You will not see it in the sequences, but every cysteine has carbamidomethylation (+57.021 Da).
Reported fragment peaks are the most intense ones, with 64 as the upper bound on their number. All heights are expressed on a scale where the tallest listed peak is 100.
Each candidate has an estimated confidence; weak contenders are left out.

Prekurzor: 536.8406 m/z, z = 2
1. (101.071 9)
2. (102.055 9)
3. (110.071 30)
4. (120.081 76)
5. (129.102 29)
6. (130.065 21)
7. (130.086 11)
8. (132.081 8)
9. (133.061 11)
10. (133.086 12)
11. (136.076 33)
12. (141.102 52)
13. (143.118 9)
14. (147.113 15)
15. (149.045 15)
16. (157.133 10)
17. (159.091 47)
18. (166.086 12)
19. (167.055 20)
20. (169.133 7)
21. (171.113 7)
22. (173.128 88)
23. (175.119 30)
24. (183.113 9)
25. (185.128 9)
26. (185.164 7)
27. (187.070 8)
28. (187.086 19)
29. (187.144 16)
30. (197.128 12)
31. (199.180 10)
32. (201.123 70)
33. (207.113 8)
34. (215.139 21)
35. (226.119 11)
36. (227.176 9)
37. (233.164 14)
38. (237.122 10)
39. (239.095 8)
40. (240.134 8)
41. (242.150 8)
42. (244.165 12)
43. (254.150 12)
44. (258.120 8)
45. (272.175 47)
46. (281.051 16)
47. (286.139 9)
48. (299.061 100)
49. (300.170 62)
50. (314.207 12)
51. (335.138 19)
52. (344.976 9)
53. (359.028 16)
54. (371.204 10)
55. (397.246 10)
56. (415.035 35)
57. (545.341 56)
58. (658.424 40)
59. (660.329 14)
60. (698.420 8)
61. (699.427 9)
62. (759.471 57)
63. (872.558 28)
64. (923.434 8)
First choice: SLLTLGTVIR
ID confidence: almost certain, 99%
Mods: none; Molecular formula: C48H89N13O14; Calculated mass: 1071.6652 Da; Precursor mass error: +1.4 ppm; Explained intensity: 28%; Observed mass: 1071.667 Da; Stretches of unproven order: S1-L2, G6-I9
Fragment matches: 173.13 is a2; 175.12 is y1; 183.11 is b2-18; 201.12 is b2; 314.21 is b3; 397.25 is b4-18; 545.34 is y5; 658.42 is y6; 759.47 is y7; 872.56 is y8

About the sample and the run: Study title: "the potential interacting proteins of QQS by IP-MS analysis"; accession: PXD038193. Source organism: Arabidopsis thaliana. Sample conditions: material: anthers; time: flower stage 12-15; genotype: QQS overexpression (35S:QQS-Flag); extract: anti-FLAG immunoprecipitation. The protease used was trypsin. Note that the data were acquired on LTQ with HCD fragmentation.